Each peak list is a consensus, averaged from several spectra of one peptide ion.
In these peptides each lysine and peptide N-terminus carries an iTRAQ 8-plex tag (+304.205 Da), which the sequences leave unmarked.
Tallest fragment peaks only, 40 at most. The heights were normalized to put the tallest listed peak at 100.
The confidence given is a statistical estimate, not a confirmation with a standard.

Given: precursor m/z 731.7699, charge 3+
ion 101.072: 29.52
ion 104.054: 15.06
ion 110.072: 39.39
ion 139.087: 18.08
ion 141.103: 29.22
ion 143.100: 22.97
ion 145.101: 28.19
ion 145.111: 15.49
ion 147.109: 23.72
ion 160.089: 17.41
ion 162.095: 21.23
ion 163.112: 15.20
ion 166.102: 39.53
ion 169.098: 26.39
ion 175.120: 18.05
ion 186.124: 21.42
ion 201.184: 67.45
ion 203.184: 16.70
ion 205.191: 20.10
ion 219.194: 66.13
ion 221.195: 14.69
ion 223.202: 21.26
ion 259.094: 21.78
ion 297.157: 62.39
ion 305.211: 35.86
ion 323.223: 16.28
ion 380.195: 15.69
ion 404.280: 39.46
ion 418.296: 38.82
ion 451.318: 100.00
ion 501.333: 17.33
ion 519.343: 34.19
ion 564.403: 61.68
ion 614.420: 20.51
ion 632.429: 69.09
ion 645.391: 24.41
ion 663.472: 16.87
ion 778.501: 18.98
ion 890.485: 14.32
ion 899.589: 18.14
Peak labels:
mz,ion
451.32,y1
632.43,b3
297.16,int PAQ
564.40,y2
418.30,b1
305.21,intact tag
519.34,b2
101.07,imm. Q
614.42,b3-H2O
778.50,y4
899.59,b6
501.33,b2-H2O
663.47,y3
Candidates:
  LTIVPAQTSAEDVLK (very strong)
Molecular formula: C84[13C]14H169N23[15N]2O30
Theoretical neutral mass: 2192.2878 Da
Backbone bonds with an ion: 8 of 14

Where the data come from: Organism(s): Escherichia coli. The peptide ions were fragmented by HCD.